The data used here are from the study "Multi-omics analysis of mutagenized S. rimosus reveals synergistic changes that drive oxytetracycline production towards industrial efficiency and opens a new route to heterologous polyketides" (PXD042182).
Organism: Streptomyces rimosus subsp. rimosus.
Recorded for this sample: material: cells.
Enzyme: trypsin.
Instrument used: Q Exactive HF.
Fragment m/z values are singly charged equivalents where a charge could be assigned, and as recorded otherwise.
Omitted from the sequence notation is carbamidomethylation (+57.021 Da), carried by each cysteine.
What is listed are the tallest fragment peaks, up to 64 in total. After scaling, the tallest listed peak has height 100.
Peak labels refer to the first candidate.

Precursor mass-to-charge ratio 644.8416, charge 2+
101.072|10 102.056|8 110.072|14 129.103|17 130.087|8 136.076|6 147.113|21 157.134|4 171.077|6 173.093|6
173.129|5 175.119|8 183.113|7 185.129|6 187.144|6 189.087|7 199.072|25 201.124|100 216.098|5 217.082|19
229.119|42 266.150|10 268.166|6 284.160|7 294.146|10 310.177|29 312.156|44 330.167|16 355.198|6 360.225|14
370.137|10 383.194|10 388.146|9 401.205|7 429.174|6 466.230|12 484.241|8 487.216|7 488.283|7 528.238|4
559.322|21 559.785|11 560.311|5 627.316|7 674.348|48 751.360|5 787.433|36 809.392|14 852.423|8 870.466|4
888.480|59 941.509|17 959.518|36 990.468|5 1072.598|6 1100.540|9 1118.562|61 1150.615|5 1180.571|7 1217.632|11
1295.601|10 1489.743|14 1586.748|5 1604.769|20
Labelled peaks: 147.113: y1 +K; 360.225: y3 +NV; 488.283: y4 +Q; 559.322: y5 +A; 674.348: y6 +D; 787.433: y7 +L; 888.480: y8 +T; 959.518: y9 +A; 1072.598: y10 +L; 217.082: b2 +ES; 330.167: b3 +L; 401.205: b4 +A; 129.103: y1-18; 130.087: y1-17; 870.466: y8-18; 941.509: y9-18; 199.072: b2-18; 312.156: b3-18; 383.194: b4-18; 484.241: b5-18; 102.056: a1; 189.087: a2; 157.134: internal-LA-28; 173.093: internal-AT; 173.129: internal-SL-28; 183.113: internal-SL-18; 185.129: internal-LA; 201.124: internal-SL; 229.119: internal-LD; 429.174: internal-DAQN; 101.072: immonium Q
First choice: ESLATLDAQNVK 99%
Molecular formula: C54H93N15O21; Theoretical neutral mass: 1287.6670 Da; Precursor error: +1.2 ppm; Explained intensity: 64%; Bond coverage: 9 of 11; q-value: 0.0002; Source protein: GlmZ(SRNA)-inactivating NTPase (SRIMR7_31400, A0ABY3ZE02); Organism: Streptomyces rimosus; Precursor neutral mass: 1287.669 Da